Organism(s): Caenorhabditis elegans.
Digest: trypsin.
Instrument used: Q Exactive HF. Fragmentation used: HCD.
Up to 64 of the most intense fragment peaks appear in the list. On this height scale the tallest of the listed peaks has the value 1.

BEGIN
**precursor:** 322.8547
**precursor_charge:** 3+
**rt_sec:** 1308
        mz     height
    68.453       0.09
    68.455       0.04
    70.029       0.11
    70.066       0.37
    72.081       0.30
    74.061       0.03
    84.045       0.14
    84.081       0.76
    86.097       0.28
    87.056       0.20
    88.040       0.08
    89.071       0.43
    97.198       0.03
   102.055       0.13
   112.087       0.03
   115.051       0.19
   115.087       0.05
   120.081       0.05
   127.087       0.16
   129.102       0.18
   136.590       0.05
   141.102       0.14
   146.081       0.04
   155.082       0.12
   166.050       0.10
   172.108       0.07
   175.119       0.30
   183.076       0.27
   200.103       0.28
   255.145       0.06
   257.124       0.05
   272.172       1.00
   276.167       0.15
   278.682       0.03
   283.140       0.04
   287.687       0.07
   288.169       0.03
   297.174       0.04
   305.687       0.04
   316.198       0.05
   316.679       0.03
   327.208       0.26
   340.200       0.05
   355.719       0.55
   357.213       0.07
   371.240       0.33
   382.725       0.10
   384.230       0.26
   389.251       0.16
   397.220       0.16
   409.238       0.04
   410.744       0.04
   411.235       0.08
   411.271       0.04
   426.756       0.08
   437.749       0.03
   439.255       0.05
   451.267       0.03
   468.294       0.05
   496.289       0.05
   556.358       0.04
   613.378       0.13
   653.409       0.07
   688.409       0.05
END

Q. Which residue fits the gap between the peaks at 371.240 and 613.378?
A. The gap is 242.138, which matches lysine (K) with a diglycine remnant of ubiquitin, residue mass 242.138.

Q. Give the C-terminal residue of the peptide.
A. R = arginine.

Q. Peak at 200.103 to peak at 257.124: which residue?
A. The spacing comes out at 57.021. That corresponds to glycine (G), residue mass 57.021.

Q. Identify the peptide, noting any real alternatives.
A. AQGPK(+114.04)VPR
Est. probability: 99%

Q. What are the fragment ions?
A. [(175.119, "y_1"), (272.172, "y_2"), (136.590, "y_2++"), (371.240, "y_3"), (613.378, "y_4"), (355.719, "y_5++"), (384.230, "y_6++"), (200.103, "b_2"), (257.124, "b_3"), (255.145, "y_2-NH3"), (183.076, "b_2-NH3"), (172.108, "a_2"), (127.087, "internal-GP-CO"), (155.082, "internal-GP"), (283.140, "internal-QGP"), (340.200, "internal-PK(+114.04)"), (397.220, "internal-GPK(+114.04)"), (496.289, "internal-GPK(+114.04)V"), (70.066, "immonium P"), (72.081, "immonium V"), (84.045, "immonium Q-NH3"), (112.087, "immonium R-NH3")]

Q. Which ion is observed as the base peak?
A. The peak at m/z 272.172 belongs to y_2, i.e. the last 2 residues (PR), charge 1+.